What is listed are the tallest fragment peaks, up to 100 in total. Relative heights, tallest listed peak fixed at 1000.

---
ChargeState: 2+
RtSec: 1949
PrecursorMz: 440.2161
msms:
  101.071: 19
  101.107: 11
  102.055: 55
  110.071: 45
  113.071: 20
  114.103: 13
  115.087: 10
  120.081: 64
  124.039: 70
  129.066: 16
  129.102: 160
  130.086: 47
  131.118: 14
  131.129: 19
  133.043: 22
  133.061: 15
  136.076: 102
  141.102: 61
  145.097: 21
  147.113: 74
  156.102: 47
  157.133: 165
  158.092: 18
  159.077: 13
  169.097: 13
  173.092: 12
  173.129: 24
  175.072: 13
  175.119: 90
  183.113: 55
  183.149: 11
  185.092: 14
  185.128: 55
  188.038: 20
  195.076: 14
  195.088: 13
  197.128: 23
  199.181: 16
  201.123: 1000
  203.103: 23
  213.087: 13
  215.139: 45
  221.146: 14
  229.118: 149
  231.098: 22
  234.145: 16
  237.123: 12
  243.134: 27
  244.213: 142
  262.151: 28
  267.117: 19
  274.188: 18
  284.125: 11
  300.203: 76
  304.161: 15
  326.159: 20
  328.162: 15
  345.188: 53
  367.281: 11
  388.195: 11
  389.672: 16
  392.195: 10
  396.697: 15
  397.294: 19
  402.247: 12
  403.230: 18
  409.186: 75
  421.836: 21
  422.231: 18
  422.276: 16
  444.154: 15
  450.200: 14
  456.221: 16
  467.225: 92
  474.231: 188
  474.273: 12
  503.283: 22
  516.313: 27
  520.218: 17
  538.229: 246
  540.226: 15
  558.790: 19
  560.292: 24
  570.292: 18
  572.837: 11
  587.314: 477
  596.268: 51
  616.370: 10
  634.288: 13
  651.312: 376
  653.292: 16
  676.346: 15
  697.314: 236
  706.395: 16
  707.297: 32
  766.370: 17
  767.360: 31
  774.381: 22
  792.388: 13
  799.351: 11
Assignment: DIIEM[+15.9949]SR (0.99)
PTMs: oxidation on M5
Formula: C35H62N10O14S
Theoretical neutral mass: 878.4168 Da
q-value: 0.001
Organism: Entamoeba histolytica
Measured neutral mass: 878.418 Da
Peak annotations:
y1 +R: 175.119
y2 +S: 262.151
y3 +M[+15.9949]: 409.186
y4 +E: 538.229
y5 +I: 651.312
y5²⁺: 326.159
b2 +DI: 229.118
y1-NH3: 158.092
y3-CH4SO: 345.188
y4-CH4SO: 474.231
y4-H2O: 520.218
y5-CH4SO: 587.314
y5-NH3: 634.288
a2: 201.123
imm E: 102.055

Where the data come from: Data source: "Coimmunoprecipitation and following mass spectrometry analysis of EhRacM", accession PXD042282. organism=Entamoeba histolytica HM-1:IMSS. Conditions of this sample: strain: HM-1:IMSS; material: trophozoites; genotype: HA-EhRacM overexpression; treatment: DSP crosslinking; medium: BIS medium; extract: anti-HA co-immunoprecipitation eluate. Proteins were cut into peptides with trypsin. Acquisition instrument: Orbitrap Fusion Lumos.